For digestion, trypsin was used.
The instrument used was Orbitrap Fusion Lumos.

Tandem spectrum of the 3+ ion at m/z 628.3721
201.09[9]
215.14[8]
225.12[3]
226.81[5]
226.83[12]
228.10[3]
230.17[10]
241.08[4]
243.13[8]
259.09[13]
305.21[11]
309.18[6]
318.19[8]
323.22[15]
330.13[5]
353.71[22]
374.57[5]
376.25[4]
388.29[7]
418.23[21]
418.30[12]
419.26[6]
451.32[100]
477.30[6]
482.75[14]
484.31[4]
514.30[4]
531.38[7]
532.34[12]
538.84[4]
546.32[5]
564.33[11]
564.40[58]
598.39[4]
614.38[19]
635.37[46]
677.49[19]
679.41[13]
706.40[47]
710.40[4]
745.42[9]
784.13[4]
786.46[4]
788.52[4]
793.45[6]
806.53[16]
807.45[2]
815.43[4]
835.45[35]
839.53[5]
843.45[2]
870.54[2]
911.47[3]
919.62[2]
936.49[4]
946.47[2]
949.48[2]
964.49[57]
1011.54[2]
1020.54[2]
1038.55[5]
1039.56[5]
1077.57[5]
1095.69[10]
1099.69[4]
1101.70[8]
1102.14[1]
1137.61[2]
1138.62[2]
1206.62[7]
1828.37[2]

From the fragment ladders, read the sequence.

Given a precursor m/z of 628.3721 and a charge of 3+, the neutral mass equals 1882.094 Da.

y ions in order from the C-terminus, measured from water plus a proton (19.018):
y1 451.32: +432.30 = K(+304.21)
y2 564.40: +113.08 = L/I
y3 677.49: +113.09 = L/I
y4 806.53: +129.04 = E
y5 919.62: +113.09 = L/I
Going from the last y ion to the whole peptide (MH+): 963.48 = an unassigned stretch

We read the b series from the N-terminus, starting from a proton (1.007):
b1 376.25: +375.24 = A with the terminal +304.21
b2 477.30: +101.05 = T
b3 564.33: +87.03 = S
b4 635.37: +71.04 = A
b5 706.40: +71.03 = A
b6 835.45: +129.05 = E
b7 964.49: +129.04 = E
b8 1077.57: +113.08 = L/I
b9 1206.62: +129.05 = E
What is left from the last b ion to MH+ less water: 658.47 = an unassigned stretch

We match the spectrum to [+304.2071]-ATSAAEEIEILK[+304.2071], calculated mass 1882.091 Da. The mass differences alone cannot distinguish L from I.

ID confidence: firm, 99%
Identified fragments:
y1 451.32
y2 564.40
y3 677.49
y4 806.53
y5 919.62
b1 376.25
b2 477.30
b3 564.33
b4 635.37
b5 706.40
b6 835.45
b7 964.49
b8 1077.57
b9 1206.62
y4-H2O 788.52
y11-H2O++ 745.42
b3-H2O 546.32
b7-H2O 946.47
a6 807.45
a7 936.49
internal AE 201.09
internal EI-CO 215.14
internal EI-H2O 225.12
internal EE-H2O 241.08
internal EI 243.13
internal EE 259.09
internal AEE 330.13
tag ion 305.21